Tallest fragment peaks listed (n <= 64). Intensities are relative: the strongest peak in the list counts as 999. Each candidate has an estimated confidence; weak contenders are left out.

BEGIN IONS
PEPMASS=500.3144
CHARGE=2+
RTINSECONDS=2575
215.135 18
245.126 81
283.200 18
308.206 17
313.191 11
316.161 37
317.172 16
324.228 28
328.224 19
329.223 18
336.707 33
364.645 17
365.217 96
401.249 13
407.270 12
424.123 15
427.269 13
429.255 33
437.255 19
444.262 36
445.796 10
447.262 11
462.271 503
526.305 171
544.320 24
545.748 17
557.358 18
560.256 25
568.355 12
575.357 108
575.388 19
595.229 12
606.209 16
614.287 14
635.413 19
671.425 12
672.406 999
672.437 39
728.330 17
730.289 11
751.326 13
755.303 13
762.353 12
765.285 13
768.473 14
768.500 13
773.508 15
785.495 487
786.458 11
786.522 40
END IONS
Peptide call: TIIPLPFAK, confident, 99%
PTMs: none | Chemical formula: C50H82N10O11 | Mass error: -2.2 ppm | Explained intensity: 79% | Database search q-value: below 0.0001 | Residues the ladder does not order: T1-I2, F7-K9
Annotation: 672.41 = y6+ | 462.27 = y4+ | 785.50 = y7+ | 526.31 = PLPFA internal | 575.36 = y5+ | 365.22 = y3+ | 444.26 = y4-H2O+ | 336.71 = y6++ | 324.23 = IIP internal | 635.41 = b6+ | 328.22 = b3+ | 215.14 = b2+ | 768.47 = y7-NH3+ | 407.27 = b4-H2O+

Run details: The origin of the sample is Caulobacter vibrioides NA1000. Experimental condition: strain: NA1000; material: whole cells. The digestion used trypsin. Note that the instrument was timsTOF Pro.